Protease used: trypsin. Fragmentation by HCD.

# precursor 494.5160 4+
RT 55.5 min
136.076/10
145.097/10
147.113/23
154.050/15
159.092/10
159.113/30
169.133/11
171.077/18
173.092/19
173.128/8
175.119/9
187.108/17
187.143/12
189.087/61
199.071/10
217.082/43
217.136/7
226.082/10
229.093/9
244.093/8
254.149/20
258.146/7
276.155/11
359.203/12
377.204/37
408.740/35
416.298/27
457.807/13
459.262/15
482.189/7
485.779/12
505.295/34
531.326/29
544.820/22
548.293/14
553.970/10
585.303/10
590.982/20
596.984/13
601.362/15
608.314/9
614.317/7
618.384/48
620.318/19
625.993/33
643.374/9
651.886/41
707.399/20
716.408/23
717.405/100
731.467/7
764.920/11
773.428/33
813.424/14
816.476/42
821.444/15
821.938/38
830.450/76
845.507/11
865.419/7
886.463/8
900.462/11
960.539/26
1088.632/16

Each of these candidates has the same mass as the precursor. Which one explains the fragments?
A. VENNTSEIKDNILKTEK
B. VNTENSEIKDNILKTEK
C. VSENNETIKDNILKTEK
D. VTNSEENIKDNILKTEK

VSENNETIKDNILKTEK, labeled C. Matched b and y ions: 12 for A, 12 for B, 19 for C and 12 for D.

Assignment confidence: confident
Peak labels:
147.113: y1
159.113: a2
187.108: b2
189.087: int(SE-CO)
199.071: int(SE-H2O)
217.082: int(SE)
226.082: int(EN-H2O)
229.093: int(NN)
244.093: int(EN)
258.146: y2-H2O
276.155: y2
377.204: y3
505.295: y4
544.820: y9++
553.970: y14+++
596.984: y15+++
601.362: y10++
618.384: y5
625.993: y16+++
643.374: y11-NH3++
651.886: y11++
707.399: y12-H2O++
716.408: y12++
731.467: y6
764.920: y13-NH3++
773.428: y13++
821.444: y14-H2O++
821.938: y14-NH3++
830.450: y14++
845.507: y7
886.463: y15-NH3++
960.539: y8
1088.632: y9